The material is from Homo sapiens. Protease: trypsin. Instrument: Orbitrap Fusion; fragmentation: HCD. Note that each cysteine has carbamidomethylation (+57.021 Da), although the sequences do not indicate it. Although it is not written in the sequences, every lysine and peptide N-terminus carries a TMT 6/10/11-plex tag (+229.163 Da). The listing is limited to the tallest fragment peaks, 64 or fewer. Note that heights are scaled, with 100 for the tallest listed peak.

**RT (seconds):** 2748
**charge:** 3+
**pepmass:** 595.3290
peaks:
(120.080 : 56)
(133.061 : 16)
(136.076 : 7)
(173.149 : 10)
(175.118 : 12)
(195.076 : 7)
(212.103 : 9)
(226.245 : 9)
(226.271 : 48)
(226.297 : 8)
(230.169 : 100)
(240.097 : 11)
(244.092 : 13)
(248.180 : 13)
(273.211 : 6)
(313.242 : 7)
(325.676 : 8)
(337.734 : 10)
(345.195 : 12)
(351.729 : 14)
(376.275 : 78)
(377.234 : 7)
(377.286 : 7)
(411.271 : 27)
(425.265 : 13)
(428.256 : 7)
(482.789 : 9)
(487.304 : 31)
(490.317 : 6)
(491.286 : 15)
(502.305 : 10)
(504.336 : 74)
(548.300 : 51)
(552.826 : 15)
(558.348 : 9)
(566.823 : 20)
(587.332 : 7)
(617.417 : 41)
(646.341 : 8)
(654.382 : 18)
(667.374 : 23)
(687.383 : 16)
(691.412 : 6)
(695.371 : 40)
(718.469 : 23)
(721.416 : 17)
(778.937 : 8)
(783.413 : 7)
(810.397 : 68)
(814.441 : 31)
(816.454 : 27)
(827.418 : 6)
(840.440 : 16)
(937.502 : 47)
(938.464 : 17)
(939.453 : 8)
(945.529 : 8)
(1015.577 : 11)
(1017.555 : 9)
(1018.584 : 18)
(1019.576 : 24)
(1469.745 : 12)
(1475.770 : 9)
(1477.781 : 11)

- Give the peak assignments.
  y1 at 376.275; y2 at 504.336; y3 at 617.417; y4 at 718.469; b1 at 377.234; b2 at 491.286; b3 at 548.300; b4 at 695.371; b5 at 810.397; b6 at 938.464; y2-NH3 at 487.304; a4 at 667.374; imm(F) at 120.080; intact tag at 230.169

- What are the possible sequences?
  FNGFDQQTLQK [secure, 99%]

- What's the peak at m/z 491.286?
  At m/z 491.286: b2, corresponding to the first 2 residues (FN), charge 1+.

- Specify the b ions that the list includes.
  b1, b2, b3, b4, b5 and b6.